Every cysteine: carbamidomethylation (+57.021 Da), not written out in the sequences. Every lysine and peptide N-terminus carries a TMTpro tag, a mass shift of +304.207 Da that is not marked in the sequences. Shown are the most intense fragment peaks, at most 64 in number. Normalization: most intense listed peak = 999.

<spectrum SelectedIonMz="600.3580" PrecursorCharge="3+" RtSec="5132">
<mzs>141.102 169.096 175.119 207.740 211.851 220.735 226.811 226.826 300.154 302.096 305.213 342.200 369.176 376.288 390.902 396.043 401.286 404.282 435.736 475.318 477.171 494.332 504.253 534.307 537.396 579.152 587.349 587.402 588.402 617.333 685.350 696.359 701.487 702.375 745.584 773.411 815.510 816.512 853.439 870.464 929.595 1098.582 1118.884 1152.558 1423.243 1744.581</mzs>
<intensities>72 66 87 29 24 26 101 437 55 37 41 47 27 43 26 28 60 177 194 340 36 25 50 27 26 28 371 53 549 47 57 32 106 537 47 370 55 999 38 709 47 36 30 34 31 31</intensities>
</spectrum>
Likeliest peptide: VALLDIPAN(deam)GEIIR
Confidence: near certain, 99%
Alternatives: none found
Chemical formula: C75[13C]7H140N18[15N]2O24
Monoisotopic mass: 1798.0525 Da
Error: -0.2 ppm
Bonds covered: 11 of 13
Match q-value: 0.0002
Neutral mass: 1798.052 Da
Order taken from the database: G10-E11
Peak annotations:
- internal PA-CO, 141.102
- internal PA, 169.096
- y1, 175.119
- internal GEI, 300.154
- internal N(deam)GE, 302.096
- cleaved tag, 305.213
- internal LLD, 342.200
- a1, 376.288
- y3, 401.286
- b1, 404.282
- y8²⁺, 435.736
- b2, 475.318
- y5, 587.349
- b3, 588.402
- y6-NH3, 685.350
- b4, 701.487
- y6, 702.375
- y7, 773.411
- b5, 816.512
- y8-NH3, 853.439
- y8, 870.464
- b6, 929.595
- y10, 1098.582

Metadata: Protein digestion was performed with trypsin. Data acquired on Orbitrap Fusion Lumos.